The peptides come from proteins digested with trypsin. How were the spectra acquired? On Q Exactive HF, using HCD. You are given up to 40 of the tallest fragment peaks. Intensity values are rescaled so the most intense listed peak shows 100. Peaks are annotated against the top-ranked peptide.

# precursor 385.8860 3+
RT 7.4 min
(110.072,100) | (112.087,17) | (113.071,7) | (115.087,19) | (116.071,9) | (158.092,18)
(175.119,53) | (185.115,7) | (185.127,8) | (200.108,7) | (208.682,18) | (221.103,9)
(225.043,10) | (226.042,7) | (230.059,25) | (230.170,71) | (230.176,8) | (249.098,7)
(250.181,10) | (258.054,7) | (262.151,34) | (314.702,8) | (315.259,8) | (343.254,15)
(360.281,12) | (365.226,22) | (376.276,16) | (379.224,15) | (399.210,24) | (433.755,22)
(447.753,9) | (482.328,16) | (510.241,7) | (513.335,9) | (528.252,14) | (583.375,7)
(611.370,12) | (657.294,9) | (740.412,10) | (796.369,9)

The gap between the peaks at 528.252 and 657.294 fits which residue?
The spacing of 129.042 matches glutamate (E), whose residue mass is 129.043.

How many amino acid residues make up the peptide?
Residue count: 7.

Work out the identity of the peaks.
110.072 (Imm-H), 112.087 (Imm-R-NH3), 158.092 (y1-NH3), 175.119 (y1), 200.108 (y3^2), 230.170 (tag ion), 250.181 (b2^2), 262.151 (y2), 314.702 (b3^2), 315.259 (a1), 343.254 (b1), 379.224 (b4^2), 399.210 (y3), 447.753 (b5^2), 482.328 (b2-NH3), 510.241 (y4-H2O), 528.252 (y4), 611.370 (b3-NH3), 657.294 (y5), 740.412 (b4-NH3), 796.369 (y6-NH3)

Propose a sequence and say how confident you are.
[TMT6plex]-LREEHSR, 0.99

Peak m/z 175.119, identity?
m/z: 175.119 | Ion: y1 | Description: the last residue (R), charge 1+

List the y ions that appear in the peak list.
y1, y2, y3, y4 and y5.

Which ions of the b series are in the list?
b1, b2, b3, b4 and b5.

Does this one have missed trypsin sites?
Total missed: 1 (after R2).